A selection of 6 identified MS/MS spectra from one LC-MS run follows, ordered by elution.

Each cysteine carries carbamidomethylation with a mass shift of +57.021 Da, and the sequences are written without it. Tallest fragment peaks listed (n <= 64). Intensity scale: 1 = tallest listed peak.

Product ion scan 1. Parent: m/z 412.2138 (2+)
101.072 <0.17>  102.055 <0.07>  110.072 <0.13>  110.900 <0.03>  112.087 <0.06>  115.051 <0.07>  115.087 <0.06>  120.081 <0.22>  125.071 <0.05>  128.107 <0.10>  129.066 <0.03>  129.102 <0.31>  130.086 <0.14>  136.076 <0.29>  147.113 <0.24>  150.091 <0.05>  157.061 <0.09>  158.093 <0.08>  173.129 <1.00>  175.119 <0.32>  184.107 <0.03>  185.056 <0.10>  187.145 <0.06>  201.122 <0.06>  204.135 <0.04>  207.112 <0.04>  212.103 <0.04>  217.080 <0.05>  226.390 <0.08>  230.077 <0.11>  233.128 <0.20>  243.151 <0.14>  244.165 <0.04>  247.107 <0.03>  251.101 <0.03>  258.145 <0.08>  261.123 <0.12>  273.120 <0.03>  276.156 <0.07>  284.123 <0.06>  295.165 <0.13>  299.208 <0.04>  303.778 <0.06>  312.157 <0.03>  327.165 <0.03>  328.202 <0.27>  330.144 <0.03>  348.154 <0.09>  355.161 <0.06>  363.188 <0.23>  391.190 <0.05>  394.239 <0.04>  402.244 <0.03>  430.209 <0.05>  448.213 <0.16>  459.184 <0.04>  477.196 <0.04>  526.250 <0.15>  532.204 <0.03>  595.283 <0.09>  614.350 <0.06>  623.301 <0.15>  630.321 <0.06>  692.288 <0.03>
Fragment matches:
- 147.11: y_1
- 276.16: y_2
- 363.19: y_3
- 526.25: y_4
- 623.30: y_5
- 312.16: y_5 2+
- 201.12: b_2
- 129.10: y_1-H2O
- 130.09: y_1-NH3
- 258.15: y_2-H2O
- 173.13: a_2
- 330.14: internal PYS-H2O
- 348.15: internal PYS
- 477.20: internal PYSE
- 102.06: E immonium
- 136.08: Y immonium
Best candidate: TVPYSEK (99%)
Backbone bonds with an ion: 5 of 6

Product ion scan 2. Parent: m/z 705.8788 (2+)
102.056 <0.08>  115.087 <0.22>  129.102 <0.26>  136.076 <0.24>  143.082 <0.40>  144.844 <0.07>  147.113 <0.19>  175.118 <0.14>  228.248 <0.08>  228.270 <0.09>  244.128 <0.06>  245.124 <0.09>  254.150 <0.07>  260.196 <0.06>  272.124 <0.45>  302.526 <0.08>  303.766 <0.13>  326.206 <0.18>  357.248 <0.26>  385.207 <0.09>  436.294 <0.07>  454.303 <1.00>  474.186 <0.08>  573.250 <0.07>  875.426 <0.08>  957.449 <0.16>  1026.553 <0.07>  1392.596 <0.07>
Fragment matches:
- 147.11: y_1
- 260.20: y_2
- 357.25: y_3
- 454.30: y_4
- 1026.55: y_9
- 143.08: b_2
- 272.12: b_3
- 385.21: b_4
- 957.45: b_9
- 129.10: y_1-H2O
- 436.29: y_4-H2O
- 115.09: a_2
- 244.13: a_3
- 474.19: internal KDDD
- 102.06: E immonium
Best candidate: AAEIVKDDDPPIK (99%)
Backbone bonds with an ion: 7 of 12

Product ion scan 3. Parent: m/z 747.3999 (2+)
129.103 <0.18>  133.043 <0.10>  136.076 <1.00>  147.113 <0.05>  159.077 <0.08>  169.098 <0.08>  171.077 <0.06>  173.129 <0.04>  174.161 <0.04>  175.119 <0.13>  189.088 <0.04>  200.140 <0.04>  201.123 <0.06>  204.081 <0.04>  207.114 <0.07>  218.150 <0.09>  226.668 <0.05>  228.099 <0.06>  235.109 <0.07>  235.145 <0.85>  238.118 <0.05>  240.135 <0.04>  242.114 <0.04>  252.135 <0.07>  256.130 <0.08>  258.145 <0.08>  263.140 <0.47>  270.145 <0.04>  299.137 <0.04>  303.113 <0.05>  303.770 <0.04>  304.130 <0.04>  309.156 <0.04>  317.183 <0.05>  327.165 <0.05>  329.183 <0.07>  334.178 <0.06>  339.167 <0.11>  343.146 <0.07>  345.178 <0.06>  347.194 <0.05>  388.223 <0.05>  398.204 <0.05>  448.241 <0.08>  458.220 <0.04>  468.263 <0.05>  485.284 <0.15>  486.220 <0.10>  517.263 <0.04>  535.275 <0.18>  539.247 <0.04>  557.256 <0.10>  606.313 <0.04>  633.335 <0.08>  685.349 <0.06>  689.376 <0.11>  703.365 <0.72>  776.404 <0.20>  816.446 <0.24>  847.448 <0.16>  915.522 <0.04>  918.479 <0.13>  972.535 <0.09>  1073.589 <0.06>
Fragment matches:
- 147.11: y_1
- 218.15: y_2
- 347.19: y_3
- 448.24: y_4
- 535.28: y_5
- 606.31: y_6
- 703.37: y_7
- 816.45: y_8
- 915.52: y_9
- 972.54: y_10
- 1073.59: y_11
- 263.14: b_2
- 334.18: b_3
- 129.10: y_1-H2O
- 200.14: y_2-H2O
- 201.12: y_2-NH3
- 329.18: y_3-H2O
- 517.26: y_5-H2O
- 685.35: y_7-H2O
- 235.15: a_2
- 159.08: internal AS
- 169.10: internal PA
- 171.08: internal ST-H2O
- 189.09: internal ST
- 207.11: internal YA-CO
- 235.11: internal YA
- 238.12: internal PAS-H2O
- 240.14: internal TGV-H2O
- 256.13: internal PAS
- 258.15: internal TGV
- 345.18: internal STGV
- 486.22: internal PASTE
- 557.26: internal PASTEA
- 136.08: Y immonium
Best candidate: VYASTGVLPASTEAK (90%)
Backbone bonds with an ion: 13 of 14

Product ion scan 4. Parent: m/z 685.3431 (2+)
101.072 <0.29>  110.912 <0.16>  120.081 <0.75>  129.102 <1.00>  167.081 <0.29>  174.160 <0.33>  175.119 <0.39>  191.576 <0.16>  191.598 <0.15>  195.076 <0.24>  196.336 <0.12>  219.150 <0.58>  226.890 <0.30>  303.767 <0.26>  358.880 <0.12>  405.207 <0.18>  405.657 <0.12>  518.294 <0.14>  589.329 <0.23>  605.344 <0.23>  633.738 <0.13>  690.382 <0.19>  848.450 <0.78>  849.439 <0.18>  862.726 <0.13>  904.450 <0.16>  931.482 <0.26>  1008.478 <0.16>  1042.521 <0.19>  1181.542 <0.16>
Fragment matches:
- 175.12: y_1
- 405.21: y_3
- 518.29: y_4
- 589.33: y_5
- 690.38: y_6
- 848.45: y_8
- 931.48: y_9-CH4SO
- 219.15: a_2
- 101.07: Q immonium
- 120.08: F immonium
Best candidate: FVQM(ox)GTTAITER (99%)
Backbone bonds with an ion: 6 of 11

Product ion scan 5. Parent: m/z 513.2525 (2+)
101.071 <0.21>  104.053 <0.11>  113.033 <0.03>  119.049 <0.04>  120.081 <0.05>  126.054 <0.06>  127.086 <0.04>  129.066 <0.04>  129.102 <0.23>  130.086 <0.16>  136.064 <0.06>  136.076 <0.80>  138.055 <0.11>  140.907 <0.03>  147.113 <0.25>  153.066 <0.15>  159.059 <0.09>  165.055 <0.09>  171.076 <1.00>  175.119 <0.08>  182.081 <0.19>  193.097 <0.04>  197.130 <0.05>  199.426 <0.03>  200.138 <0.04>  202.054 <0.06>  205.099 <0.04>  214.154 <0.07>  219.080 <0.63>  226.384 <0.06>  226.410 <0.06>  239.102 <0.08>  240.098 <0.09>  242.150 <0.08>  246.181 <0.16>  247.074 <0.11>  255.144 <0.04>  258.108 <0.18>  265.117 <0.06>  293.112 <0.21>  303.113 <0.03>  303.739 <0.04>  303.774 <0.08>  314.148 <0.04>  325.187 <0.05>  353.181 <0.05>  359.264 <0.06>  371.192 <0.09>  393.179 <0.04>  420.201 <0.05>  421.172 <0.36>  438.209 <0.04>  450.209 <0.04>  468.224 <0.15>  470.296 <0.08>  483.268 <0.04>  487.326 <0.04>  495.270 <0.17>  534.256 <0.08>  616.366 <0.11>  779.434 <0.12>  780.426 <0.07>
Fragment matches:
- 147.11: y_1
- 246.18: y_2
- 359.26: y_3
- 487.33: y_4
- 616.37: y_5
- 779.43: y_6
- 247.07: b_2
- 129.10: y_1-H2O
- 130.09: y_1-NH3
- 470.30: y_4-NH3
- 219.08: a_2
- 353.18: internal EQI-H2O
- 371.19: internal EQI
- 421.17: internal YEQ
- 534.26: internal YEQI
- 101.07: Q immonium
- 104.05: M immonium
- 136.08: Y immonium
Best candidate: DMYEQIVK (99%)
Backbone bonds with an ion: 6 of 7

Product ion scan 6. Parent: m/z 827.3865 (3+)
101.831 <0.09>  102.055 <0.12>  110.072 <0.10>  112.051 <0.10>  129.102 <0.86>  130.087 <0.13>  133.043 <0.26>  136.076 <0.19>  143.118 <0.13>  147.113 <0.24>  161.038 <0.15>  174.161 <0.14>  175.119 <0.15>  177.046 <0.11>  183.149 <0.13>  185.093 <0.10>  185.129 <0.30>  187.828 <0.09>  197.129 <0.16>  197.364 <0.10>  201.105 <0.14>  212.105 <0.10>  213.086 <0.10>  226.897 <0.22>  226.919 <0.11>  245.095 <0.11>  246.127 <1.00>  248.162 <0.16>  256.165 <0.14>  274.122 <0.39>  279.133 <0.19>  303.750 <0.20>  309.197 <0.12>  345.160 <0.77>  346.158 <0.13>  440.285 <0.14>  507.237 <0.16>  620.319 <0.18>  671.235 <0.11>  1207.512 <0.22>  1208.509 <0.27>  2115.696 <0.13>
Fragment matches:
- 147.11: y_1
- 248.16: y_2
- 507.24: y_5
- 620.32: y_6
- 1207.51: y_11
- 274.12: b_2
- 345.16: b_3
- 129.10: y_1-H2O
- 130.09: y_1-NH3
- 133.04: a_1
- 246.13: a_2
- 185.09: internal SP
- 185.13: internal LA
- 213.09: internal PD
- 245.10: internal PM(ox)
- 256.17: internal ALA
- 102.06: E immonium
- 1208.51: y_11 isotope
Best candidate: CLALAVADSPM(ox)KPDEMDLGDSTK (85%)
Backbone bonds with an ion: 7 of 22

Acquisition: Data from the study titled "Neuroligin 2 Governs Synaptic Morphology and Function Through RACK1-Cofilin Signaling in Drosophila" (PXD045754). The biological source of the sample is Drosophila melanogaster. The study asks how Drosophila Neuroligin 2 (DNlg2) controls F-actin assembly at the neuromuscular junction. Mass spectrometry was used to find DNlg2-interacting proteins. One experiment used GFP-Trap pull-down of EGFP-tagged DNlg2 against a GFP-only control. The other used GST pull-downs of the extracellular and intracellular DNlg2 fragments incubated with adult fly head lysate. Sample details: extract: affinity pull-down. Digest: trypsin. Measured on Q Exactive (HCD).